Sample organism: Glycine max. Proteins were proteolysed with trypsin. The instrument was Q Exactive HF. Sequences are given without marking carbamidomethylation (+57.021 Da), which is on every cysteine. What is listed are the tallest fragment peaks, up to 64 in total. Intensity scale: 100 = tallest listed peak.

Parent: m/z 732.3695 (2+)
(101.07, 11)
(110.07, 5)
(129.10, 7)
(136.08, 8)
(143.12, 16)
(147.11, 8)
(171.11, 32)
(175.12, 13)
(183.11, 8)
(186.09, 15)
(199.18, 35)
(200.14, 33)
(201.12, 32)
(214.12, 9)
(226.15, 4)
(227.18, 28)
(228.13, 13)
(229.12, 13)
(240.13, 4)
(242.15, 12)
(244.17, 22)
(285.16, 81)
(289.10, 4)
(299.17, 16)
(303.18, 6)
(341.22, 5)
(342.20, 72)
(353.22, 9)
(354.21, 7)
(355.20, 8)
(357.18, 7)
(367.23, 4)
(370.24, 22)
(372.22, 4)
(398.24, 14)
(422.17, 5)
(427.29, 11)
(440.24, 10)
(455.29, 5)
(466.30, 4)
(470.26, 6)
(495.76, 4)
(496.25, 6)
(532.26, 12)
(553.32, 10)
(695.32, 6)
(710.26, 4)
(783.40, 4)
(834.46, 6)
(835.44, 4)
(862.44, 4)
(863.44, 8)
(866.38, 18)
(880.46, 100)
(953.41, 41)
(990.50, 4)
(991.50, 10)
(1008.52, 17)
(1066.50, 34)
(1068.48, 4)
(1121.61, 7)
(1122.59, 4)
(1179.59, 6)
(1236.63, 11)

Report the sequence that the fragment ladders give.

The precursor, m/z 732.3695 with charge state 2+, has neutral mass 1462.724 Da.

Start at 19.018 (water plus a proton) and follow the y series from the C-terminus:
y1 147.11: +128.09 = K
y2 244.17: +97.06 = P
y3 372.22: +128.05 = Q
y4 532.26: +160.04 = C(+57.02)
y5 695.32: +163.06 = Y
y7 866.38: +171.06 = a gap that could be G + N
y8 953.41: +87.03 = S
y9 1066.50: +113.09 = L/I
y10 1179.59: +113.09 = L/I
End of the y ladder to MH+: 284.14 = a gap that could be F + H, or Q + R

b ions read from the N-terminal end; the starting point is a proton (1.007):
b2 171.11: +170.10 = a gap that could be A + V, or G + L/I
b3 285.16: +114.05 = N
b4 398.24: +113.08 = L/I

Combined: {170.10}NLLS{171.06}YCQPK. These steps give only the mass of each gap. Leu and Ile weigh the same, so both are written L.

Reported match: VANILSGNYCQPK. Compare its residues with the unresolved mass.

- VA: calculated 170.106, observed 170.10
- GN: calculated 171.064, observed 171.06
Peptide mass: 1462.724 Da (calculated).

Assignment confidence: 0.99
Matched peaks:
147.11: y_1
244.17: y_2
372.22: y_3
532.26: y_4
695.32: y_5
866.38: y_7
953.41: y_8
1066.50: y_9
1179.59: y_10
171.11: b_2
285.16: b_3
398.24: b_4
129.10: y_1-H2O
226.15: y_2-H2O
354.21: y_3-H2O
355.20: y_3-NH3
143.12: a_2
370.24: a_4
299.17: int. ANI
341.22: int. NIL
422.17: int. SGNY
101.07: imm Q
136.08: imm Y
Likely co-fragmented peptide: ILDIQPTEIHQR (2+), giving y_1 175.12, b_2 227.18, y_2 303.18, b_3 342.20, y_3 440.24, b_4 455.29, y_4 553.32, y_7 880.46, y_8 1008.52, y_9 1121.61, y_10 1236.63